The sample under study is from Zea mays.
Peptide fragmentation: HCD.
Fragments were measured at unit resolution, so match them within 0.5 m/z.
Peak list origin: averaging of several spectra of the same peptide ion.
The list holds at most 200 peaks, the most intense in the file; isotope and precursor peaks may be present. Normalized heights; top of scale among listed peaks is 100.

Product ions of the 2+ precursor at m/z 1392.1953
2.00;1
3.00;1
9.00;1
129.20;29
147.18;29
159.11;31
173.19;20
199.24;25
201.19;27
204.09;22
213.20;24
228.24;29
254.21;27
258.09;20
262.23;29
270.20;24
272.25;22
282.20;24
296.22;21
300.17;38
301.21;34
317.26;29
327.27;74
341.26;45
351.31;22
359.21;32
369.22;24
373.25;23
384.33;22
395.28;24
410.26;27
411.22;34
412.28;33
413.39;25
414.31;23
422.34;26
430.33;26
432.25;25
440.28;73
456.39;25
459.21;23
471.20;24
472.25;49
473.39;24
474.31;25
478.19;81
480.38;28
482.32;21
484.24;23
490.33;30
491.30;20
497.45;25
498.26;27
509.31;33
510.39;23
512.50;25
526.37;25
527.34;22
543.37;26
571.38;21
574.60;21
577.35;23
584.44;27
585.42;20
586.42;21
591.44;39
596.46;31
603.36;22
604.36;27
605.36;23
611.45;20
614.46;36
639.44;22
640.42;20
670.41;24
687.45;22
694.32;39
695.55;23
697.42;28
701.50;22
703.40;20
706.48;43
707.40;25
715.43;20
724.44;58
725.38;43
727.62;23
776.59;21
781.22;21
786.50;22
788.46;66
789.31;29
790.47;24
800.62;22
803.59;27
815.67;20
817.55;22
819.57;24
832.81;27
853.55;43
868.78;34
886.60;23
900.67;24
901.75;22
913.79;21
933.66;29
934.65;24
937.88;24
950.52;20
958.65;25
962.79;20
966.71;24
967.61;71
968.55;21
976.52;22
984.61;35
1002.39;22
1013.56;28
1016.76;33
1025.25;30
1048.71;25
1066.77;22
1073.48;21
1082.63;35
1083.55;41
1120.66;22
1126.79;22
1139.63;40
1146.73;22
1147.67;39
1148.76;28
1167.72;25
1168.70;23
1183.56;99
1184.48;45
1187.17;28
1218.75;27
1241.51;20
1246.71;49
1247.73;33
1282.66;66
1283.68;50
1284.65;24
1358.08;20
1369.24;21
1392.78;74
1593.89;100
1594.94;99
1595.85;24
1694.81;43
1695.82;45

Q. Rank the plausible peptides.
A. ISASVISSSSGITPTIVTDNFDISEDK
Probability: 0.99
Competing matches: none close

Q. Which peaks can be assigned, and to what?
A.
129.20 → y1-H2O
147.18 → y1
173.19 → a2
201.19 → b2
254.21 → b3-H2O
262.23 → y2
272.25 → b3
341.26 → b4-H2O
359.21 → b4
373.25 → y3-H2O
430.33 → a5
440.28 → b5-H2O
478.19 → y4
543.37 → a6
571.38 → b6
591.44 → y5
706.48 → y6
707.40 → y6 13C
853.55 → y7
950.52 → y8-NH3
958.65 → b11-H2O
967.61 → y8
968.55 → y8 13C
976.52 → b11
1082.63 → y9
1183.56 → y10
1184.48 → y10 13C
1282.66 → y11
1283.68 → y11 13C
1593.89 → y14
1594.94 → y14 13C
1694.81 → y15
1695.82 → y15 13C

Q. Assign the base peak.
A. m/z 1593.89 is due to y14, that is, the last 14 residues (PTIVTDNFDISEDK), charge 1+.

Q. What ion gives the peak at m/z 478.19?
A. m/z 478.19 is due to y4, that is, the last 4 residues (SEDK), charge 1+.